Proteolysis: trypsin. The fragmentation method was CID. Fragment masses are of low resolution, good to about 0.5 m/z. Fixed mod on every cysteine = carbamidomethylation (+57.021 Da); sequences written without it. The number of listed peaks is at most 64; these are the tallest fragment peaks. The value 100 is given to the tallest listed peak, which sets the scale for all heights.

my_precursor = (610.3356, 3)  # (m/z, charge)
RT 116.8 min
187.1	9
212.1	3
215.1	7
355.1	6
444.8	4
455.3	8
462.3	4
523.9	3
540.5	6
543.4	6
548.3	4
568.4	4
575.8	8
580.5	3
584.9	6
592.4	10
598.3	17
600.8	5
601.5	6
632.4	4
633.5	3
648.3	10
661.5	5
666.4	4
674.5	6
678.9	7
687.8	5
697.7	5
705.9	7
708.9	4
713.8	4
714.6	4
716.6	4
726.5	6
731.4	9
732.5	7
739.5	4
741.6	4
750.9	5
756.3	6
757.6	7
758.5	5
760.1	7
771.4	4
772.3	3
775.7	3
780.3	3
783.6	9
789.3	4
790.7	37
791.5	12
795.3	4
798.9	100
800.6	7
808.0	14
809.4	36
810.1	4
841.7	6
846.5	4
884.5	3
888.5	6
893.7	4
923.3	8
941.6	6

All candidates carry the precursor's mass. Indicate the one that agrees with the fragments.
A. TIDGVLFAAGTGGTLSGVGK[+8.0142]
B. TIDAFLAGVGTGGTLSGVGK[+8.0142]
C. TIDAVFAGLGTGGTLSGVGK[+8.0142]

Answer: B (TIDAFLAGVGTGGTLSGVGK[+8.0142]). Matched b and y fragment ions: 11 for A, 17 for B and 13 for C.

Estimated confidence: secure, 99%
Fragment ions: 187.1: a2; 212.1: y2; 215.1: b2; 455.3: y5; 548.3: b5; 568.4: y6; 584.9: y14^2; 661.5: b6; 726.5: y8; 731.4: b16^2; 783.6: y9; 789.3: b8; 798.9: y18-18^2; 808.0: y18^2; 809.4: b18^2; 884.5: y10; 888.5: b9; 941.6: y11